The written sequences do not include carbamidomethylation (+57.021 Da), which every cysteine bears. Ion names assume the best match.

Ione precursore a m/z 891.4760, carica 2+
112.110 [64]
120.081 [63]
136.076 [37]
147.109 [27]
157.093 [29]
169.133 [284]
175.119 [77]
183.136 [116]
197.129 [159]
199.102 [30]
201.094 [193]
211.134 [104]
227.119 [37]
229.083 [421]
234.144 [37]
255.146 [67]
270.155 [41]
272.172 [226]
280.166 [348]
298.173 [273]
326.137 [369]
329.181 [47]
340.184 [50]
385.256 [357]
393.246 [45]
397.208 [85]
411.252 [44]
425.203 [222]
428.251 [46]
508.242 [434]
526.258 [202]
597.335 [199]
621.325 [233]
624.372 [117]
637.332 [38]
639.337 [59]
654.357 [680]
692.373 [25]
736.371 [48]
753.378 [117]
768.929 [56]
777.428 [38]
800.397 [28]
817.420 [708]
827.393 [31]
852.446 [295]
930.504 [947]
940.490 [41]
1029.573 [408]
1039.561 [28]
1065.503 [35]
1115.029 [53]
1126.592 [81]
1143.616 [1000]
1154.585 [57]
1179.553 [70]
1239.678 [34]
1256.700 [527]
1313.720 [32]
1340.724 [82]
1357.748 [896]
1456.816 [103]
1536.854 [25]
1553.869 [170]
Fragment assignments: [(1143.616, "y10"), (930.504, "y8"), (1357.748, "y12"), (817.420, "y7"), (654.357, "y6"), (1256.700, "y11"), (508.242, "b5-H2O"), (229.083, "b2"), (1029.573, "y9"), (326.137, "b3"), (385.256, "y3"), (852.446, "b8"), (169.133, "int. PV-CO"), (621.325, "b6-H2O"), (272.172, "y2"), (425.203, "b4"), (597.335, "y5"), (1553.869, "y14"), (197.129, "int. PV"), (624.372, "int. PVTLNV"), (753.378, "b7"), (1456.816, "y13"), (397.208, "a4"), (1340.724, "y12-NH3"), (1126.592, "y10-NH3"), (175.119, "y1"), (255.146, "y2-NH3"), (639.337, "b6"), (768.929, "y14-NH3++"), (329.181, "int. TLN"), (428.251, "int. VTLN"), (637.332, "y6-NH3"), (136.076, "imm. Y"), (1239.678, "y11-NH3"), (800.397, "y7-NH3"), (1536.854, "y14-NH3")]
First choice: (+26.02)-SDPVTLNVLYGPDLPR (good)
Modifications: an acetaldehyde adduct on the N-terminus | Calculated mass: 1780.9359 Da | Error: +0.8 ppm | Bonds covered: 13 of 15 | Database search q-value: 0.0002 | Precursor neutral mass: 1780.937 Da | Order taken from the database: S1-D2, P12-D13

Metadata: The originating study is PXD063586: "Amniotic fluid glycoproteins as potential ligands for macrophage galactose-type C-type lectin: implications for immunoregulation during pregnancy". Species: Homo sapiens. Recorded for this sample: material: amniotic fluid. The protease here was trypsin. Source instrument: Orbitrap Exploris 480.